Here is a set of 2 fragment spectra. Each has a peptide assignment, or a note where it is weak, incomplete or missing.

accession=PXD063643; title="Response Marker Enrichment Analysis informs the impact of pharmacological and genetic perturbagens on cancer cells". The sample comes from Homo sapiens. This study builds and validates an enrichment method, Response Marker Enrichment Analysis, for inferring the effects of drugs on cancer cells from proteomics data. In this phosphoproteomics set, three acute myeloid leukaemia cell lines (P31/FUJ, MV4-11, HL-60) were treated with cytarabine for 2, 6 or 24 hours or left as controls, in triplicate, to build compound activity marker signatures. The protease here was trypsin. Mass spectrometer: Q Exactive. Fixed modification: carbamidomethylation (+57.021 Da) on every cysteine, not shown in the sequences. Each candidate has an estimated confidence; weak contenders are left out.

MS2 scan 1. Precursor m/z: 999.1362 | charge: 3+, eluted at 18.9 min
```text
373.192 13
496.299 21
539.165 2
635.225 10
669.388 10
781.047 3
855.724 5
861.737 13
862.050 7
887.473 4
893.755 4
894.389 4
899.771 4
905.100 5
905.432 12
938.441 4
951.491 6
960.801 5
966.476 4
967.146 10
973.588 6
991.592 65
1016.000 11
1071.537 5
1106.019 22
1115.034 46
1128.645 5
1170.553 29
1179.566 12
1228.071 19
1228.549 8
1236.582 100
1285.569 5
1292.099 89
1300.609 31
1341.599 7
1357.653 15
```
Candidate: ALIQDQS[Phospho]EEEEEEEKHPPKPAKPEK
Chance of being right: 90%
Annotation: [(496.299, "y9 2+"), (669.388, "y6"), (951.491, "y16 2+"), (966.476, "precursor-H3PO4 3+"), (973.588, "y9-H2O"), (991.592, "y9"), (1016.000, "y17 2+"), (1071.537, "y18-H2O 2+"), (1115.034, "b19-H3PO4 2+"), (1128.645, "y10"), (1228.071, "y20 2+"), (1236.582, "y21-H3PO4 2+"), (1285.569, "y21 2+"), (1300.609, "y22-H3PO4 2+")]

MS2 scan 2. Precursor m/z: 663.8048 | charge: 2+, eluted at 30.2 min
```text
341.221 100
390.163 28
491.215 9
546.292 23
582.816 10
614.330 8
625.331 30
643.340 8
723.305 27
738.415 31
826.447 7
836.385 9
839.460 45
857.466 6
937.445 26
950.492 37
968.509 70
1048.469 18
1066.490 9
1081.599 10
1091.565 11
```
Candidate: M[Oxidation]LETLSQS[Phospho]PPK
Chance of being right: 80%
Other contenders: M[Oxidation]LETLS[Phospho]QSPPK (confidence 20%)
Localization is not certain.
Annotation (first sequence): [(341.221, "y3"), (390.163, "b3"), (491.215, "b4"), (625.331, "y6-H3PO4"), (723.305, "y6"), (738.415, "y7-H3PO4"), (836.385, "y7"), (839.460, "y8-H3PO4"), (937.445, "y8"), (968.509, "y9-H3PO4"), (1048.469, "y9-H2O"), (1066.490, "y9"), (1081.599, "y10-H3PO4")]